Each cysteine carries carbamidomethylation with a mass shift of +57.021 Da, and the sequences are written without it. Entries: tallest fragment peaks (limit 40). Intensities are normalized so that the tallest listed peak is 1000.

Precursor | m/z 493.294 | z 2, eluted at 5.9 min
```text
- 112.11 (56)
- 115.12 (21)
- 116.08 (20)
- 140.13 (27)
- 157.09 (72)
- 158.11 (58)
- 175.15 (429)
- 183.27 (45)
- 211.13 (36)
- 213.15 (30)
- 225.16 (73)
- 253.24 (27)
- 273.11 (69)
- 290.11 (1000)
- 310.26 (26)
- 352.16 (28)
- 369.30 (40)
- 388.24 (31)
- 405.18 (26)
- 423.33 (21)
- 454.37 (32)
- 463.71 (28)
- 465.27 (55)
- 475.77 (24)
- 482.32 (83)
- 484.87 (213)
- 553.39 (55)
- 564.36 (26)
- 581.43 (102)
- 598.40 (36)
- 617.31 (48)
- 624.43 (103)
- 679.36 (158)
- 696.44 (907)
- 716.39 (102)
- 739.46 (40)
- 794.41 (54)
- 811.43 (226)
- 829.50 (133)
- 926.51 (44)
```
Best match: RIVLVDDR
Chance of being right: 99%
Elemental formula: C42H76N14O13
Monoisotopic mass: 984.5716 Da
Bonds covered: 7 of 7
Measured neutral mass: 984.573 Da
Matched peaks: y1 (175.15) | y2 (290.11) | y3 (405.18) | y5 (617.31) | y6 (716.39) | y7 (829.50) | b3 (369.30) | b4 (482.32) | b5 (581.43) | b6 (696.44) | b7 (811.43) | y1-H2O (157.09) | y2-NH3 (273.11) | y3-NH3 (388.24) | b2-NH3 (253.24) | b3-NH3 (352.16) | b4-NH3 (465.27) | b5-NH3 (564.36) | b6-NH3 (679.36) | b7-NH3 (794.41) | a4 (454.37) | a5 (553.39)

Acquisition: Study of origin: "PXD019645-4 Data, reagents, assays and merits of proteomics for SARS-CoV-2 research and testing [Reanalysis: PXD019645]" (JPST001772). Cell lysates digested, fractionated, analysed by LC-MS/MS on an Orbitrap Fusion Lumos. Protease used: trypsin. Instrument used: Orbitrap Fusion Lumos. Fragments were measured at unit resolution, so match them within 0.5 m/z.